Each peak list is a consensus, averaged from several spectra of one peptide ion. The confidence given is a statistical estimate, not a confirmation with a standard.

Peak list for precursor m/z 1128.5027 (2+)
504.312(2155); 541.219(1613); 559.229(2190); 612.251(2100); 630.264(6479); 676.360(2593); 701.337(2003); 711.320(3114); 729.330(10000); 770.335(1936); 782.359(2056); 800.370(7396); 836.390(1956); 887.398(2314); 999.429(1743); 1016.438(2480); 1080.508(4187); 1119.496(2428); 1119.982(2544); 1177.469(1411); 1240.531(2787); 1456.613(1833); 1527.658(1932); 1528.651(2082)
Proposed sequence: SQLDDAVASEC(+57.02)PFC(+57.02)GDLMIK
Confidence in the match: 0.99
Mods: carbamidomethylation on C11 and carbamidomethylation on C14
Chemical formula: C94H150N24O34S3
Monoisotopic mass: 2254.9908 Da
Share of listed intensity explained: 89%
What each peak is:
m/z 504.312: y_4
m/z 541.219: b_5-H2O
m/z 559.229: b_5
m/z 612.251: b_6-H2O
m/z 630.264: b_6
m/z 676.360: y_6
m/z 701.337: a_7
m/z 711.320: b_7-H2O
m/z 729.330: b_7
m/z 782.359: b_8-H2O
m/z 800.370: b_8
m/z 836.390: y_7
m/z 887.398: b_9
m/z 1016.438: b_10
m/z 1080.508: y_9
m/z 1119.982: parent-NH3 2+
m/z 1240.531: y_10
m/z 1456.613: y_12
m/z 1527.658: y_13
m/z 1528.651: y_13 iso1

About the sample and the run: The sample was obtained from Zea mays. The spectra were recorded with CID fragmentation.